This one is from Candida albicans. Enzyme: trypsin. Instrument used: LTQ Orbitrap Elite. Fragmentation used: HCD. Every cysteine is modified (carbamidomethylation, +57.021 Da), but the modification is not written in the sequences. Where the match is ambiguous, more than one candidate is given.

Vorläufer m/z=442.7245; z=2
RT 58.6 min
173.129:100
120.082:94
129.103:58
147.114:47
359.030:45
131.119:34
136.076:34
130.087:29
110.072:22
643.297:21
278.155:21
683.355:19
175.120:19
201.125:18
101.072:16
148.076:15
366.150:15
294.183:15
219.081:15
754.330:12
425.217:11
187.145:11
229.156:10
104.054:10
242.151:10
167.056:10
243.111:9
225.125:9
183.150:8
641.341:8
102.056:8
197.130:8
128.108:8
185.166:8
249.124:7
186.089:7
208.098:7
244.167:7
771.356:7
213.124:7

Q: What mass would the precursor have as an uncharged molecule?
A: 883.434 Da [(m/z − 1.00728) × 2].

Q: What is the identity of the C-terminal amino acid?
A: K (lysine).

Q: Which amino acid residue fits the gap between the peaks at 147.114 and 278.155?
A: It works out to 131.041, which fits methionine (M) (residue mass 131.040).

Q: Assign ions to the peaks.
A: y1 (147.114) | y2 (278.155) | y5 (643.297) | y6 (771.356) | b2 (242.151) | y1-H2O (129.103) | y1-NH3 (130.087) | y6-NH3 (754.330) | b2-NH3 (225.125) | int SMF (366.150) | immonium Q (101.072) | immonium M (104.054) | immonium F (120.082)

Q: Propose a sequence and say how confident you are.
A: LQSMFMK (prob. 99%)